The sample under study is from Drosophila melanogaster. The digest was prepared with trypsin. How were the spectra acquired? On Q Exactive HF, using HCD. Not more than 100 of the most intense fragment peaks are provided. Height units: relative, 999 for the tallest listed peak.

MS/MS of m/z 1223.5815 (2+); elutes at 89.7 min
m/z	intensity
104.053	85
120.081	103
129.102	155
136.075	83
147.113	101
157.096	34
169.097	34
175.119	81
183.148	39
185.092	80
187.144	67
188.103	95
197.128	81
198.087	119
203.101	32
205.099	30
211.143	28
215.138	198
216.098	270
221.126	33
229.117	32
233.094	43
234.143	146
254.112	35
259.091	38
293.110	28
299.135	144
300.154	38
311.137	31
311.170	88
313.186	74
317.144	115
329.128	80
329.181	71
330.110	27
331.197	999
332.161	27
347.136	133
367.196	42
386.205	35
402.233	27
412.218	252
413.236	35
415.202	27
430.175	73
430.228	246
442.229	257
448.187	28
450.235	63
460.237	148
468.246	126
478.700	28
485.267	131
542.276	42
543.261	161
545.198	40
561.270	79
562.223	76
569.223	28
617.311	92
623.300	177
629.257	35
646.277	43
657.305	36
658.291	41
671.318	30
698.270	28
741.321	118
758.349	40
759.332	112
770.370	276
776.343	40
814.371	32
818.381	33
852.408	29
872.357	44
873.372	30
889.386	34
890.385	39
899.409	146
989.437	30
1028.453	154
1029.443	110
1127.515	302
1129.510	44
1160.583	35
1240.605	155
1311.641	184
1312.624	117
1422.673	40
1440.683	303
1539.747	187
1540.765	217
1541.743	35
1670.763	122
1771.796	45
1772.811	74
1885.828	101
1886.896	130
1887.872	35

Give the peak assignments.
147.113 [y1 +K]; 234.143 [y2 +S]; 331.197 [y3 +P]; 460.237 [y4 +E]; 623.300 [y5 +Y]; 770.370 [y6 +F]; 899.409 [y7 +E]; 1028.453 [y8 +E]; 1127.515 [y9 +V]; 1240.605 [y10 +I]; 1311.641 [y11 +A]; 1440.683 [y12 +E]; 1539.747 [y13 +V]; 215.138 [b2 +LT]; 329.181 [b3 +N]; 430.228 [b4 +T]; 561.270 [b5 +M]; 129.102 [y1-H2O]; 313.186 [y3-H2O]; 442.229 [y4-H2O]; 1422.673 [y12-H2O]; 197.128 [b2-H2O]; 311.170 [b3-H2O]; 412.218 [b4-H2O]; 543.261 [b5-H2O]; 657.305 [b6-H2O]; 658.291 [b6-NH3]; 758.349 [b7-H2O]; 759.332 [b7-NH3]; 889.386 [b8-H2O]; 989.437 [b9-NH3]; 187.144 [a2]; 402.233 [a4]; 157.096 [internal PS-CO]; 185.092 [internal PS]; 188.103 [internal TN-CO]; 198.087 [internal TN-H2O]; 205.099 [internal TM-CO]; 216.098 [internal TN]; 229.117 [internal VE]; 233.094 [internal TM]; 259.091 [internal EE]; 293.110 [internal YE]; 299.135 [internal TNT-H2O]; 300.154 [internal VEA]; 311.137 [internal FY]; 317.144 [internal TNT]; 329.128 [internal NTM-H2O]; 332.161 [internal TMV]; 347.136 [internal NTM]; 413.236 [internal VEAI]; 448.187 [internal TNTM]; 569.223 [internal EEFY]; 104.053 [immonium M]; 120.081 [immonium F]; 136.075 [immonium Y]

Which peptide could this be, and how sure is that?
LTNTMNTMVEAIVEEFYEPSK [99%]

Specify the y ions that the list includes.
y1, y2, y3, y4, y5, y6, y7, y8, y9, y10, y11, y12 and y13.

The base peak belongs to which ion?
It is y3 at m/z 331.197: the last 3 residues (PSK), charge 1+.

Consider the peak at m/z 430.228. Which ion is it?
You are looking at b4 at m/z 430.228, which corresponds to the first 4 residues (LTNT), charge 1+.

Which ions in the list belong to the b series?
b2, b3, b4 and b5.